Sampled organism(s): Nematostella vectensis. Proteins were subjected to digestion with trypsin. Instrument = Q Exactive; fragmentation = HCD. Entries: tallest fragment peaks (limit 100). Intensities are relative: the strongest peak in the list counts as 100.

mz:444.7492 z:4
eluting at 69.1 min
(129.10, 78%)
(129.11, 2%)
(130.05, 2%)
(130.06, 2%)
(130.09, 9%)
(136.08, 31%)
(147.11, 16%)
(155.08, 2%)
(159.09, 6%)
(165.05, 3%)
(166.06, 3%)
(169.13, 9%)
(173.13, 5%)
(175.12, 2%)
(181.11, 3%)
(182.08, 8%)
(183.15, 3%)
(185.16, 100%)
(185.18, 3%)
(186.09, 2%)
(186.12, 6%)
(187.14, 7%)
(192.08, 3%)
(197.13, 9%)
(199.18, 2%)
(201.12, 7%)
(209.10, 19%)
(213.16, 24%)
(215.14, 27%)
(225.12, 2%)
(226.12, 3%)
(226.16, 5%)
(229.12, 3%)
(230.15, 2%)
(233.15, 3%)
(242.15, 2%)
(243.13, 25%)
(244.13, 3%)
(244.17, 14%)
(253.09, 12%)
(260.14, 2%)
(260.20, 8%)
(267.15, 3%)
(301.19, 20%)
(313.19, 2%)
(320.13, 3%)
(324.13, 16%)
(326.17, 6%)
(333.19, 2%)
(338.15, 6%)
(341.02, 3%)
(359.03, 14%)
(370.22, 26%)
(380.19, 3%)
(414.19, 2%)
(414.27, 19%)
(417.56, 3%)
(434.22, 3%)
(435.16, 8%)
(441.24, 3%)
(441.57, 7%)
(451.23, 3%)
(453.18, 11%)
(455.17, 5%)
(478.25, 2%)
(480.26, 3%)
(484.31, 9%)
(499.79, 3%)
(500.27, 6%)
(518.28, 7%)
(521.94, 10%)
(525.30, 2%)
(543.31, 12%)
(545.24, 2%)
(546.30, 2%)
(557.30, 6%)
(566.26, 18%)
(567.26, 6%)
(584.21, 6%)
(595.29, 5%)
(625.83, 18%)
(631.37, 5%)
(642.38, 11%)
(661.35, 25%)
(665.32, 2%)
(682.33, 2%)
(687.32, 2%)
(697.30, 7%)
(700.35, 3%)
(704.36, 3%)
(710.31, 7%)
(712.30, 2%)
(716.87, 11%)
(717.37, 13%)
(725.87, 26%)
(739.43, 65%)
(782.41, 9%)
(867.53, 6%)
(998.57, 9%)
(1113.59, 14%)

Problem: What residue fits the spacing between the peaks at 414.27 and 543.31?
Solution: Spacing 129.04 -> glutamate (E), residue mass 129.04.

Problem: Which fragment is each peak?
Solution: 147.11 y1 +K, 244.17 y2 +P, 301.19 y3 +G, 414.27 y4 +L, 543.31 y5 +E, 642.38 y6 +V, 739.43 y7 +P, 370.22 y7²⁺, 867.53 y8 +K, 998.57 y9 +M, 499.79 y9²⁺, 1113.59 y10 +D, 557.30 y10²⁺, 625.83 y11²⁺ +H, 417.56 y11³⁺, 661.35 y12²⁺ +A, 441.24 y12³⁺, 725.87 y13²⁺ +E, 782.41 y14²⁺ +L, 521.94 y14³⁺, 213.16 b2 +LV, 129.10 y1-H2O, 130.09 y1-NH3, 226.16 y2-H2O, 716.87 y13-H2O²⁺, 185.16 a2, 155.08 int GP, 169.13 int PV-CO, 181.11 int AH-CO, 197.13 int PV, 201.12 int VE-CO, 209.10 int AH, 215.14 int LE-CO, 225.12 int LE-H2O, 229.12 int VE, 243.13 int LE, 253.09 int HD, 260.14 int MK, 320.13 int EAH-H2O, 324.13 int AHD, 326.17 int PVE, 338.15 int EAH, 451.23 int LEAH, 453.18 int EAHD, 455.17 int AHDM, 717.37 y13-H2O²⁺+i

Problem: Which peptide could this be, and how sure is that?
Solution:
1. LVLEAHDMKPVELGPK [99%]